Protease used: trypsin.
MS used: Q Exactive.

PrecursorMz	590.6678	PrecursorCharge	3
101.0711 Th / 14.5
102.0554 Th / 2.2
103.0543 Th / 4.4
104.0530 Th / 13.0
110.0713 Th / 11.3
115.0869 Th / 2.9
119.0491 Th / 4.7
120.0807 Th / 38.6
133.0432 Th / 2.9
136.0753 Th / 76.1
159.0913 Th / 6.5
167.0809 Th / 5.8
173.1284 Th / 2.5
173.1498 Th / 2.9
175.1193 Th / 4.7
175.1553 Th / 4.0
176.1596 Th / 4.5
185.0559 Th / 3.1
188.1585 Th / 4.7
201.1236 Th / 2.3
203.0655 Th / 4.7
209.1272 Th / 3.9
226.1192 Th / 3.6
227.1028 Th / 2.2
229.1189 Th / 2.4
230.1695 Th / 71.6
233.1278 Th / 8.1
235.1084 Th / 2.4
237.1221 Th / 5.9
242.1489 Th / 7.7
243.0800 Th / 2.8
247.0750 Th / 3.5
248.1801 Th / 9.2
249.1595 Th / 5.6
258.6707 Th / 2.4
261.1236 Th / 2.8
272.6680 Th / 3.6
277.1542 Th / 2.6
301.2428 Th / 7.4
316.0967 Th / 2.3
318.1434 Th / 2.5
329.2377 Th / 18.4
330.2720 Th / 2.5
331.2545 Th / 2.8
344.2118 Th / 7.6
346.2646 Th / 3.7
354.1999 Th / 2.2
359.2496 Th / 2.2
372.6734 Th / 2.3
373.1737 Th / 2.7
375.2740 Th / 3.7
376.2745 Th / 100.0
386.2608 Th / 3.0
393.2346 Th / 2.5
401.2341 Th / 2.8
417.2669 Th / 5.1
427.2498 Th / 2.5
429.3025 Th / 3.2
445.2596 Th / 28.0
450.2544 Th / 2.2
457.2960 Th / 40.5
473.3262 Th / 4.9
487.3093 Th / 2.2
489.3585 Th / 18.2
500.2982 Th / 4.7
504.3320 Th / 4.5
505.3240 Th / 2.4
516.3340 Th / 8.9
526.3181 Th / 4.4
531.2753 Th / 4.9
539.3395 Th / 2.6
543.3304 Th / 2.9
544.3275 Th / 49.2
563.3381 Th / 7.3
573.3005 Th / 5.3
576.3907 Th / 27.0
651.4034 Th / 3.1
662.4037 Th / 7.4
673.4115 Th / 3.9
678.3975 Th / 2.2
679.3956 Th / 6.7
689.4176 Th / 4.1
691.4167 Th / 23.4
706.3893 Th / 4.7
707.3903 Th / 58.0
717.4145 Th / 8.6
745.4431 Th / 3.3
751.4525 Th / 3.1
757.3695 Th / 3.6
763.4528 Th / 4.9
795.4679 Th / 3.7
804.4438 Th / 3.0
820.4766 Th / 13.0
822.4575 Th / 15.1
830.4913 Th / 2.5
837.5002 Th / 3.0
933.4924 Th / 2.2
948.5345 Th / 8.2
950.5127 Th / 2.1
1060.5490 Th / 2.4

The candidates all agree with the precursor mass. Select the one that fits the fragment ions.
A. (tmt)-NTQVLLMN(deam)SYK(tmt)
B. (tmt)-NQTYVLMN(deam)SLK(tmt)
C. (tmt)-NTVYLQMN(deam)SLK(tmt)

Answer C: (tmt)-NTVYLQMN(deam)SLK(tmt). Matched b and y ions: 4 for A, 7 for B and 12 for C.

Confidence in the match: confident, 99%
Assignments: 101.0711: Imm-Q, 104.0530: Imm-M, 136.0753: Imm-Y, 173.1284: int(TV-CO), 185.0559: int(N(deam)S-H2O), 201.1236: int(TV), 203.0655: int(N(deam)S), 230.1695: whole tag, 242.1489: int(LQ), 247.0750: int(MN(deam)), 249.1595: int(YL-CO), 277.1542: int(YL), 344.2118: b1, 359.2496: y1-NH3, 376.2745: y1, 417.2669: a2, 427.2498: b2-H2O, 445.2596: b2, 489.3585: y2, 516.3340: a3, 526.3181: b3-H2O, 544.3275: b3, 576.3907: y3, 673.4115: y4-H2O, 679.3956: a4, 691.4167: y4, 707.3903: b4, 804.4438: y5-H2O, 820.4766: b5, 822.4575: y5, 933.4924: y6-NH3, 948.5345: b6, 950.5127: y6